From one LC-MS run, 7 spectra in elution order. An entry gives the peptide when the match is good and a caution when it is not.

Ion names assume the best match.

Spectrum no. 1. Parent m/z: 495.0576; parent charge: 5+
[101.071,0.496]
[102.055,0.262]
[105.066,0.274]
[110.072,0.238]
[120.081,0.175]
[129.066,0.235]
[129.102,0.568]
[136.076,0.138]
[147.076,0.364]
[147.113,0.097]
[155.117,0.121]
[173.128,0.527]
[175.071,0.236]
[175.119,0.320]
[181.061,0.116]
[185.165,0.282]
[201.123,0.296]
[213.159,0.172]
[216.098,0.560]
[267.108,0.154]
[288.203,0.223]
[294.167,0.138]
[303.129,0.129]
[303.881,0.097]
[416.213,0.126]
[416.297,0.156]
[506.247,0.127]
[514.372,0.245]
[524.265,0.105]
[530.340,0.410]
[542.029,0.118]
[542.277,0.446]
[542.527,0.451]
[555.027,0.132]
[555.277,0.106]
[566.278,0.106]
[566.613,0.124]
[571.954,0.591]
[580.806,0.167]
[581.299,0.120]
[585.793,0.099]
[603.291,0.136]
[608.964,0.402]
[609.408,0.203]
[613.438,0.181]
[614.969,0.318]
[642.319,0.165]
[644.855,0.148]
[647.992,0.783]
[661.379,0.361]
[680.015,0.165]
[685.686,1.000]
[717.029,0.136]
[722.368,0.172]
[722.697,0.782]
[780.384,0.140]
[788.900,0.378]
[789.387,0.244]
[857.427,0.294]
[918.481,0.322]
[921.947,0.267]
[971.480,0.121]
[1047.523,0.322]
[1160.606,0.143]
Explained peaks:
175.119 → y1
288.203 → y2
416.297 → y3
530.340 → y4
661.379 → y5
918.481 → y7
1047.523 → y8
524.265 → y8²⁺
1160.606 → y9
580.806 → y9²⁺
644.855 → y10²⁺
788.900 → y12²⁺
857.427 → y13²⁺
571.954 → y13³⁺
921.947 → y14²⁺
614.969 → y14³⁺
971.480 → y15²⁺
647.992 → y15³⁺
685.686 → y16³⁺
201.123 → b2
416.213 → b4
780.384 → y12-NH3²⁺
173.128 → a2
147.076 → int(SS-CO)
175.071 → int(SS)
185.165 → int(LV-CO)
213.159 → int(LV)
216.098 → int(SQ)
267.108 → int(EH)
303.129 → int(SSQ)
101.071 → immonium Q
102.055 → immonium E
110.072 → immonium H
Hits:
#1 LSSQLVEHC(+57.02)QKLEEQMNKLR at M+1	99%
Monoisotopic mass: 2469.2468 Da
Share of listed intensity explained: 61%
Cleavages seen: 15 of 19
Residues the ladder does not order: L1-S2, S3-Q4, C9-Q10, E14-Q15

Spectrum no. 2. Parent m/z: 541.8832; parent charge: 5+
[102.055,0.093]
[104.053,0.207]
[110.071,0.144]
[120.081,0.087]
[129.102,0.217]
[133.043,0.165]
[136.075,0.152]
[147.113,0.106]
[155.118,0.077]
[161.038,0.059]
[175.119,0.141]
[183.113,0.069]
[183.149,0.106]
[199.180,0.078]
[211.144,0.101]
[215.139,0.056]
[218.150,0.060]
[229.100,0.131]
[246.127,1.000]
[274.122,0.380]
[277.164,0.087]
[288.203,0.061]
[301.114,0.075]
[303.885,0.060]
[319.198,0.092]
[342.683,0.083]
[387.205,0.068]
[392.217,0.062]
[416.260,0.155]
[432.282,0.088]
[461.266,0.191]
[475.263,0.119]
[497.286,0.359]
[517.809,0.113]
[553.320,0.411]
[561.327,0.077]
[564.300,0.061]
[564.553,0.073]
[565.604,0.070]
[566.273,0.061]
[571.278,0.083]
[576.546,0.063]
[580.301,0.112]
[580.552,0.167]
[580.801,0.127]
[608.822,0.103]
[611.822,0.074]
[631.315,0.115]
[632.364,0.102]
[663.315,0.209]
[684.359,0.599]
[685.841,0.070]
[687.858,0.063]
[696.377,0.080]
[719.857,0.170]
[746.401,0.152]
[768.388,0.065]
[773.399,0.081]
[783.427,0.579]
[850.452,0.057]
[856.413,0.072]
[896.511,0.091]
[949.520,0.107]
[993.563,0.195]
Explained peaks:
175.119 → y1
288.203 → y2
416.260 → y3
553.320 → y4
277.164 → y4²⁺
684.359 → y5
342.683 → y5²⁺
783.427 → y6
392.217 → y6²⁺
896.511 → y7
993.563 → y8
497.286 → y8²⁺
611.822 → y10²⁺
773.399 → y20³⁺
274.122 → b2
387.205 → b3
856.413 → b15²⁺
571.278 → b15³⁺
133.043 → a1
246.127 → a2
183.149 → int(IP-CO)
211.144 → int(IP)
696.377 → int(PNERKA)
102.055 → immonium E
104.053 → immonium M
110.071 → immonium H
Hits:
#1 C(+57.02)IIPNERKAPGVM(+15.99)DNPLVMHQLR at M+1	70%
#2 C(+57.02)IIPNERKAP(+15.99)GVMDNPLVMHQLR at M+1	25%

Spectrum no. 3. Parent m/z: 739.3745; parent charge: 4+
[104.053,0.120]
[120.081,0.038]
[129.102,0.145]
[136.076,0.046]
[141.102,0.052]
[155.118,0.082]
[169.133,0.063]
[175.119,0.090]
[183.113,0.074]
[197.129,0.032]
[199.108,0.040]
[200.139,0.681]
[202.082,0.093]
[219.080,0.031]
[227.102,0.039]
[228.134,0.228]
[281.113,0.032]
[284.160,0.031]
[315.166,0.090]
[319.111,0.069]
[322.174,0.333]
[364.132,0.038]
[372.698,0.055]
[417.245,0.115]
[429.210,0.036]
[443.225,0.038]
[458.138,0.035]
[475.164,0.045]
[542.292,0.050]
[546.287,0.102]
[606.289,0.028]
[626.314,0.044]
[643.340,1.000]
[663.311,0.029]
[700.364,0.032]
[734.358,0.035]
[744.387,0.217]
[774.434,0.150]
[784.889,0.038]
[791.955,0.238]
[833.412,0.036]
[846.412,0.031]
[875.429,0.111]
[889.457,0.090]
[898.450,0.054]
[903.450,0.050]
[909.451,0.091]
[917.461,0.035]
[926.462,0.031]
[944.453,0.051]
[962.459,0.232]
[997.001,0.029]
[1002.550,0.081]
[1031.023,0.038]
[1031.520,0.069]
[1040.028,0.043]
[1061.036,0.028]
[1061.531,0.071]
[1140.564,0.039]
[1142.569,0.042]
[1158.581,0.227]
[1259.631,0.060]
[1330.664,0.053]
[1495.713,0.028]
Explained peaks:
175.119 → y1
417.245 → y3
546.287 → y4
643.340 → y5
322.174 → y5²⁺
744.387 → y6
372.698 → y6²⁺
875.429 → y7
962.459 → y8
1061.531 → y9
1158.581 → y10
1259.631 → y11
1330.664 → y12
1061.036 → y18²⁺
1142.569 → y19²⁺
909.451 → y23³⁺
228.134 → b2
315.166 → b3
429.210 → b4
542.292 → b5
833.412 → b7
1495.713 → b12
898.450 → b15²⁺
1040.028 → b18²⁺
846.412 → b22³⁺
626.314 → y5-NH3
944.453 → y8-H2O
1140.564 → y10-H2O
1031.023 → b18-H2O²⁺
1031.520 → b18-NH3²⁺
200.139 → a2
169.133 → int(PV-CO)
197.129 → int(PV)
199.108 → int(TP)
202.082 → int(SN)
219.080 → int(SM)
227.102 → int(PE)
284.160 → int(PVS)
443.225 → int(SNLQ)
104.053 → immonium M
136.076 → immonium Y
Hits:
#1 NISNLQYKEQNYKATPVSMTPEIER at M+1	99%
Monoisotopic mass: 2952.4651 Da
Share of listed intensity explained: 77%
Cleavages seen: 18 of 24
Residues the ladder does not order: N1-I2, K8-Y12, I23-E24

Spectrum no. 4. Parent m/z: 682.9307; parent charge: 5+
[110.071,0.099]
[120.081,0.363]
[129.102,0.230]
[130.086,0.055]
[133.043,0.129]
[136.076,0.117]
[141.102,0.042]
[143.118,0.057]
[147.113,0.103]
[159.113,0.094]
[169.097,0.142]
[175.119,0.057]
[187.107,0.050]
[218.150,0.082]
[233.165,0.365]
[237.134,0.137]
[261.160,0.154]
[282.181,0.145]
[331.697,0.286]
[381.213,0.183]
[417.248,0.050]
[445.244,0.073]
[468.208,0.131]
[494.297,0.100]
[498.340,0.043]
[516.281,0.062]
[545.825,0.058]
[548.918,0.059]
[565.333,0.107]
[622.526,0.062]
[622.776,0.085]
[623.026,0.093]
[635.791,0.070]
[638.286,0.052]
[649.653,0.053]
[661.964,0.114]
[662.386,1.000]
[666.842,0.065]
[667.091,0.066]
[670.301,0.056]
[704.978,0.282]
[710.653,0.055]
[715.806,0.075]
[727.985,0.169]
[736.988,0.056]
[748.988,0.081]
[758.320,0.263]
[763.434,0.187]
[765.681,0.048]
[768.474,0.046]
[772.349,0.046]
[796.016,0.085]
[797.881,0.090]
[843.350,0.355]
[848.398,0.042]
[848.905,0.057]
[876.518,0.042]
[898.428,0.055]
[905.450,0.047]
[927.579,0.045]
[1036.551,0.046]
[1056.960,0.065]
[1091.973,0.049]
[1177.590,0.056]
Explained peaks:
147.113 → y1
218.150 → y2
381.213 → y3
494.297 → y4
565.333 → y5
662.386 → y6
331.697 → y6²⁺
763.434 → y7
876.518 → y8
1036.551 → y9
772.349 → y13²⁺
261.160 → b2
129.102 → y1-H2O
130.086 → y1-NH3
233.165 → a2
141.102 → int(PA-CO)
169.097 → int(PA)
282.181 → int(PAI)
445.244 → int(PAIY)
468.208 → int(PPSAD)
516.281 → int(PAIYA)
110.071 → immonium H
120.081 → immonium F
133.043 → immonium C(cam)
136.076 → immonium Y
Hits:
#1 LFPPSADYPDLRKHNNC(+57.02)M(+15.99)AEC(+57.02)LTPAIYAK at M+2	85%
#2 other	15%
Monoisotopic mass: 3407.6101 Da
Share of listed intensity explained: 56%
Cleavages seen: 11 of 28
Residues the ladder does not order: L1-F2, P3-N16, C17-E20

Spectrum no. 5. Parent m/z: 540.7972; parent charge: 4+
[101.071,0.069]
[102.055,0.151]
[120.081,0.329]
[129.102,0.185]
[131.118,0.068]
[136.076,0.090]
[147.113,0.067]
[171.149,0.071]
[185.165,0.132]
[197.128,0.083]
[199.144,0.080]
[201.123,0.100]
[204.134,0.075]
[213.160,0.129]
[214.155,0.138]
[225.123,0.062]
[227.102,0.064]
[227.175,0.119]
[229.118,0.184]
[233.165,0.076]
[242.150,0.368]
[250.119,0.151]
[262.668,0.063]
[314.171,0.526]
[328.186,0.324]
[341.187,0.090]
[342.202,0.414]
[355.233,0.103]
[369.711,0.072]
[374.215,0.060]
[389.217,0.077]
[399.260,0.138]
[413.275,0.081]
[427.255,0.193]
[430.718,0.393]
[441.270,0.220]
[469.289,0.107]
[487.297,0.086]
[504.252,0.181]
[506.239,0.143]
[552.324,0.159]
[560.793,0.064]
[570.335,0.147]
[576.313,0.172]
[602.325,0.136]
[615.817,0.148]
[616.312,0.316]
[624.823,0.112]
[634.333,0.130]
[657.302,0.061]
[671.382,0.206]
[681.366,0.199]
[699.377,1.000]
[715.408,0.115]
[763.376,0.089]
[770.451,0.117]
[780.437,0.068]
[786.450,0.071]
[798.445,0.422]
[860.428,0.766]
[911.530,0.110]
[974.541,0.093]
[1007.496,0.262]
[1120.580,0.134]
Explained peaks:
147.113 → y1
204.134 → y2
506.239 → y5
634.333 → y6
763.376 → y7
860.428 → y8
430.718 → y8²⁺
1007.496 → y9
504.252 → y9²⁺
1120.580 → y10
560.793 → y10²⁺
624.823 → y11²⁺
681.366 → y12²⁺
469.289 → b5
570.335 → b6
699.377 → b7
798.445 → b8
911.530 → b9
129.102 → y1-H2O
615.817 → y11-H2O²⁺
616.312 → y11-NH3²⁺
552.324 → b6-H2O
341.187 → b7-H2O²⁺
780.437 → b8-H2O
671.382 → a7
770.451 → a8
185.165 → int(VI-CO)
201.123 → int(EV-CO)
213.160 → int(VI)
214.155 → int(IQ-CO)
227.102 → int(PE)
229.118 → int(EV)
242.150 → int(IQ)
342.202 → int(EVI)
355.233 → int(IQL)
389.217 → int(QLF)
657.302 → int(PEKGNM)
101.071 → immonium Q
102.055 → immonium E
120.081 → immonium F
Hits:
#1 ARALGTEVIQLFPEKGNMGK at M+1	99%
Monoisotopic mass: 2158.1569 Da
Share of listed intensity explained: 72%
Cleavages seen: 13 of 19
Residues the ladder does not order: A1-G5, G16-M18

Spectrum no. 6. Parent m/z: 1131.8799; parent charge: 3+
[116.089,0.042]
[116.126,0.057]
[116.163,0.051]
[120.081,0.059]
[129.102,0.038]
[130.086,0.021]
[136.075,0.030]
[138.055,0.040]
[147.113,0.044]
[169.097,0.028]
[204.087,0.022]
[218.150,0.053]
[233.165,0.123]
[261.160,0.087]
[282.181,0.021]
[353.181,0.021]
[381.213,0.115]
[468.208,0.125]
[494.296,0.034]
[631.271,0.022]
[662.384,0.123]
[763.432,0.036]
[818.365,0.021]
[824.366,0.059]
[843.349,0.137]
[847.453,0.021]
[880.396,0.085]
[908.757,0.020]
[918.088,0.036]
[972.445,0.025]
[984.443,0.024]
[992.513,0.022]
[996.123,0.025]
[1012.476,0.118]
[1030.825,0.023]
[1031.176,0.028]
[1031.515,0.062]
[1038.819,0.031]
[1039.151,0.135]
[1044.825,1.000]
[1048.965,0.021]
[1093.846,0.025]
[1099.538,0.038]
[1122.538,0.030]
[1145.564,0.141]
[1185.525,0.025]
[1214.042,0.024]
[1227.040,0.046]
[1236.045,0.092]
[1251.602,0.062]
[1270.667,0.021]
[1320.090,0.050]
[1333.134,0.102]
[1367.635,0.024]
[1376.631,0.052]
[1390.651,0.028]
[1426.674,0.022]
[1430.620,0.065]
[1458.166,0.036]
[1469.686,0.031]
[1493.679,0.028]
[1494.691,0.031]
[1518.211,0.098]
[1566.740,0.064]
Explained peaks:
147.113 → y1
218.150 → y2
381.213 → y3
494.296 → y4
662.384 → y6
763.432 → y7
1145.564 → y19²⁺
1251.602 → y21²⁺
1333.134 → y22²⁺
1390.651 → y23²⁺
1469.686 → y25²⁺
1518.211 → y26²⁺
1012.476 → y26³⁺
1566.740 → y27²⁺
1044.825 → y27³⁺
1093.846 → y28³⁺
261.160 → b2
129.102 → y1-H2O
130.086 → y1-NH3
233.165 → a2
282.181 → int(PAI)
353.181 → int(PPSA)
468.208 → int(PPSAD)
631.271 → int(PPSADY)
120.081 → immonium F
136.075 → immonium Y
Hits:
#1 LFPPSADYPDLRKHNNC(+57.02)MAEC(+57.02)LTPAIYAK at M+1	90%
Monoisotopic mass: 3391.6152 Da
Share of listed intensity explained: 62%
Cleavages seen: 14 of 28
Residues the ladder does not order: S5-A6, P9-D10, L11-L22, P24-A25

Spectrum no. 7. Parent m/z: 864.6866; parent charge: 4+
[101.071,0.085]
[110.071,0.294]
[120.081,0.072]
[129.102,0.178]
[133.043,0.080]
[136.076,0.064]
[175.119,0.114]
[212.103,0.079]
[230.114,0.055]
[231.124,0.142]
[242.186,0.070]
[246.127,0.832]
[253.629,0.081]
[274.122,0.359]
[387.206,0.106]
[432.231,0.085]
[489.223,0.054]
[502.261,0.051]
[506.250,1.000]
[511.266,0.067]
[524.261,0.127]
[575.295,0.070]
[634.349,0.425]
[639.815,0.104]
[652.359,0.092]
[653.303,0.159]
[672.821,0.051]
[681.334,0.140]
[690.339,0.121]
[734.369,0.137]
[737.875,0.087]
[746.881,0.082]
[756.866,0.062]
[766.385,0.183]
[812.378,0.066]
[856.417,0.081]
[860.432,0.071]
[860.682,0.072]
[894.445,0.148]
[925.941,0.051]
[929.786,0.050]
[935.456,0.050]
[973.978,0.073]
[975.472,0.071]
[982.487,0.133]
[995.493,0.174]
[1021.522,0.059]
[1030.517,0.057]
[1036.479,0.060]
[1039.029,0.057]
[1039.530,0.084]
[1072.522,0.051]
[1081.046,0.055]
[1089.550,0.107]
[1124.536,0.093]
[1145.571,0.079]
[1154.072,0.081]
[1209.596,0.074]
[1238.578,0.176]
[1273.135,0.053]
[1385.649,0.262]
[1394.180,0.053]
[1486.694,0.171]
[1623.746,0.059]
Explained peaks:
175.119 → y1
524.261 → y3
653.303 → y4
766.385 → y5
894.445 → y6
995.493 → y7
1124.536 → y8
1238.578 → y9
1385.649 → y10
1486.694 → y11
1623.746 → y12
812.378 → y12²⁺
925.941 → y14²⁺
982.487 → y15²⁺
1039.029 → y16²⁺
1089.550 → y17²⁺
1154.072 → y18²⁺
935.456 → y23³⁺
274.122 → b2
387.206 → b3
652.359 → b5
432.231 → b7²⁺
1021.522 → b9
511.266 → b9²⁺
575.295 → b10²⁺
639.815 → b11²⁺
690.339 → b12²⁺
746.881 → b13²⁺
506.250 → y3-H2O
973.978 → y15-NH3²⁺
1030.517 → y16-NH3²⁺
1081.046 → y17-NH3²⁺
1209.596 → y19-NH3²⁺
1394.180 → y23-NH3²⁺
634.349 → b5-H2O
502.261 → b9-H2O²⁺
681.334 → b12-H2O²⁺
737.875 → b13-H2O²⁺
1273.135 → b22-NH3²⁺
133.043 → a1
246.127 → a2
860.432 → precursor-NH3⁴⁺
212.103 → int(PN)
230.114 → int(TQ)
242.186 → int(IK)
101.071 → immonium Q
110.071 → immonium H
120.081 → immonium F
860.682 → precursor-NH3⁴⁺ isotope
1039.530 → y16²⁺ isotope
Hits:
#1 C(+57.02)IIKHPNGTQETILLNHTFNETQIEW(+15.99)FR	75%
#2 other	25%

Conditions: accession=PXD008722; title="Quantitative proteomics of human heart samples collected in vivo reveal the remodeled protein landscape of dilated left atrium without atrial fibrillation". The sample is from Homo sapiens. The sample: material: right atrium biopsy; clinical group: mitral valve regurgitation; fraction: 5. For digestion, trypsin was used. Instrument and fragmentation method: Q Exactive, HCD.